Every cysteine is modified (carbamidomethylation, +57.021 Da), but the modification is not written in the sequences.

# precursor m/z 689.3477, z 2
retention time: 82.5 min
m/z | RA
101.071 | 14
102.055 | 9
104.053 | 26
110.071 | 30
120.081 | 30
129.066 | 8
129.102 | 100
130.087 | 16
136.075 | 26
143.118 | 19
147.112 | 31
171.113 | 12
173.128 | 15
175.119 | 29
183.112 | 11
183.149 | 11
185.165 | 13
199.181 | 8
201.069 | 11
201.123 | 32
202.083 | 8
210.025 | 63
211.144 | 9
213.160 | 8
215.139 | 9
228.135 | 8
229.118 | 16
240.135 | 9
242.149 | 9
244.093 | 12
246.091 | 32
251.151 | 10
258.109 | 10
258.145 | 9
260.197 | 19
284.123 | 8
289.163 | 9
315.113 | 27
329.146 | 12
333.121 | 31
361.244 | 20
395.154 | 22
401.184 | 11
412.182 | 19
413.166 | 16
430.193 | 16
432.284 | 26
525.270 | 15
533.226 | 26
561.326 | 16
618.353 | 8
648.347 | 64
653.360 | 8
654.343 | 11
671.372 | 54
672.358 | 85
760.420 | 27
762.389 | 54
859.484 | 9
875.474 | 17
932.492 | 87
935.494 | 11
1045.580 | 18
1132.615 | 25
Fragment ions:
* 175.119 = y1
* 289.163 = y2
* 648.347 = y5
* 762.389 = y6
* 875.474 = y7
* 932.492 = y8
* 1045.580 = y9
* 1132.615 = y10
* 246.091 = b2
* 333.121 = b3
* 315.113 = b3-H2O
* 240.135 = SLG-H2O internal
* 258.145 = SLG internal
* 104.053 = imm. M
* 136.075 = imm. Y
Best match: MNSLGINPYVNR
Match confidence: very high, 99%
PTMs: none
Molecular formula: C59H96N18O18S
Precursor mass error: -4.5 ppm
Bond coverage: 8 of 11
Protein match: Calponin-homology (CH) domain-containing protein (DPMN_006175, A0A9D4RUM4)
Position in protein: 1-12
Observed mass: 1376.681 Da

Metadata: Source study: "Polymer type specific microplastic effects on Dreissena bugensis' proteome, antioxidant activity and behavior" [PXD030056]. Material from Dreissena rostriformis bugensis was analysed. Conditions of this sample: material: digestive gland. Protease: trypsin. For these measurements the instrument was Q Exactive HF-X.